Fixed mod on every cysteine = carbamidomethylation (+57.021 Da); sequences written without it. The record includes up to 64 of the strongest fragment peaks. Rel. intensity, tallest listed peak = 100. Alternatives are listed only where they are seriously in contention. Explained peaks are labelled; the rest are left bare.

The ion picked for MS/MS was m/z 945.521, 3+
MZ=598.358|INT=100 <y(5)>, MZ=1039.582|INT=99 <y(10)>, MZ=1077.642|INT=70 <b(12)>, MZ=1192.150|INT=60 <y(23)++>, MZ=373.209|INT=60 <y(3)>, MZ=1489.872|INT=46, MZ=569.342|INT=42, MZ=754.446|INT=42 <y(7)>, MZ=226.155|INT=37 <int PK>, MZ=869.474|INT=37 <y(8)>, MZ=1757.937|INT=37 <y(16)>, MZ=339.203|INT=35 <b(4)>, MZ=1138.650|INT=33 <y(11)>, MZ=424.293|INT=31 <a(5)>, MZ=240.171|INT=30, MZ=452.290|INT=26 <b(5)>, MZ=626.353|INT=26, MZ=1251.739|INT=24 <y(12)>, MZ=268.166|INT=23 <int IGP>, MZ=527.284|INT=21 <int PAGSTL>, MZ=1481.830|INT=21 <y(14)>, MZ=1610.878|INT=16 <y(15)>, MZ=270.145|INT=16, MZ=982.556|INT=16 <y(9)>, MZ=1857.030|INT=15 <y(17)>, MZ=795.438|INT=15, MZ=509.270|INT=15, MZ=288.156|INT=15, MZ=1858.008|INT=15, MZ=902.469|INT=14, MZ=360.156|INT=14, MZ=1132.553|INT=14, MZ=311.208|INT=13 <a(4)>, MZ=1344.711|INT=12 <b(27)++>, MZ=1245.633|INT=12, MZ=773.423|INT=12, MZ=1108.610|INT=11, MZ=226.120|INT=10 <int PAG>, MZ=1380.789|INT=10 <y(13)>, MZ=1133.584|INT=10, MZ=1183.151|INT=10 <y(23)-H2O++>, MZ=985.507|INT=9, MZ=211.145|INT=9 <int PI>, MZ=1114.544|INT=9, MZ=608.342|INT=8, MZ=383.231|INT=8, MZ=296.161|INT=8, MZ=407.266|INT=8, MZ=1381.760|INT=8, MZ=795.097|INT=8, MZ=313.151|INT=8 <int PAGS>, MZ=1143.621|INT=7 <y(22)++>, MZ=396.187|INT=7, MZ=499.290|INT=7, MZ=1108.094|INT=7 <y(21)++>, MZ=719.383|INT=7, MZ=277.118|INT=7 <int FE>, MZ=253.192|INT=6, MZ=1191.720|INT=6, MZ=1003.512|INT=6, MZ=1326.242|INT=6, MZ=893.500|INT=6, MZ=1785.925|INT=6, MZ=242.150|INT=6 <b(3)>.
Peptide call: AIGPIPAGSTLVFETELVGIDGVPKPEK (0.99)
Monoisotopic mass: 2833.5477 Da
Matched intensity: 68%
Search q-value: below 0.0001
From protein: FK506-binding protein 2 (FPR2, Q4IN00)
Taxon: Gibberella zeae
Measured neutral mass: 2833.541 Da

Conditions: The sample is from Fusarium graminearum. Sample conditions: extract: stress granule-enriched fraction. The digesting enzyme was trypsin. Acquisition was done on Q Exactive.